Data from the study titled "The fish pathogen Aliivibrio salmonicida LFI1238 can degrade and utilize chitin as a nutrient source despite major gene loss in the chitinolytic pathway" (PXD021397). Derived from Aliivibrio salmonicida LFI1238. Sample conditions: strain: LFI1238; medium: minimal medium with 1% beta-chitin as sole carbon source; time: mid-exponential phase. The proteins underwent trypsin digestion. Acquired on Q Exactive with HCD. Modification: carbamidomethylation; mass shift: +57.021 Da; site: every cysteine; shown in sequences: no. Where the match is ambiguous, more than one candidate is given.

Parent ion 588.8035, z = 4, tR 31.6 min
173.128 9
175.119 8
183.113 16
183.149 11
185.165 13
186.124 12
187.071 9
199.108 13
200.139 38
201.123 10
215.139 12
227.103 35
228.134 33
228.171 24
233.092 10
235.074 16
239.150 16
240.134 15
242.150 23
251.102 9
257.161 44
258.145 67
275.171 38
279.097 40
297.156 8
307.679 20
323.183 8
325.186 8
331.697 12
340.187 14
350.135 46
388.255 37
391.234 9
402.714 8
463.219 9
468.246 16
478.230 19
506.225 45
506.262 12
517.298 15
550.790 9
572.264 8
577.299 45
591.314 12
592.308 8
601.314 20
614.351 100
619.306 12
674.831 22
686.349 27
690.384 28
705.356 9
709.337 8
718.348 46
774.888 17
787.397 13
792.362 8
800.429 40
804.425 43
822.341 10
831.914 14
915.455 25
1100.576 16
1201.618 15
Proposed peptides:
* VKYDALNLSM(+15.99)TGKDWPEIQK (prob. 0.99)
Modified residues: oxidation on M10; Precursor error: +0.7 ppm; Explained intensity: 84%; Bond coverage: 16 of 19; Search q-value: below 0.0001; Organism: Aliivibrio salmonicida; Precursor neutral mass: 2351.185 Da; Residues the ladder does not order: V1-K2, G12-K13, Q19-K20
Annotated peaks: {"internal LS-CO": 173.128, "internal LS-H2O": 183.113, "internal GK": 186.124, "internal DA": 187.071, "internal PE-CO": 199.108, "internal LN-CO": 200.139, "internal LS": 201.123, "internal PE": 227.103, "internal LN": 228.134, "b2": 228.171, "internal SM(+15.99)": 235.074, "internal IQ": 242.150, "internal YD-CO": 251.102, "y2-H2O": 257.161, "y2-NH3": 258.145, "y2": 275.171, "internal YD": 279.097, "y5²⁺": 307.679, "internal PEI": 340.187, "internal YDA": 350.135, "y3": 388.255, "b3": 391.234, "b7²⁺": 402.714, "internal YDAL": 463.219, "internal PEIQ": 468.246, "internal KYDA": 478.230, "b4": 506.262, "y4": 517.298, "y9²⁺": 550.790, "b5": 577.299, "y10-H2O²⁺": 592.308, "y10²⁺": 601.314, "y5": 614.351, "y11²⁺": 674.831, "y12-CH4SO²⁺": 686.349, "b6": 690.384, "y12-H2O²⁺": 709.337, "y12²⁺": 718.348, "y13²⁺": 774.888, "b7-NH3": 787.397, "y6": 800.429, "b7": 804.425, "y14²⁺": 831.914, "y7": 915.455, "y9": 1100.576, "y10": 1201.618}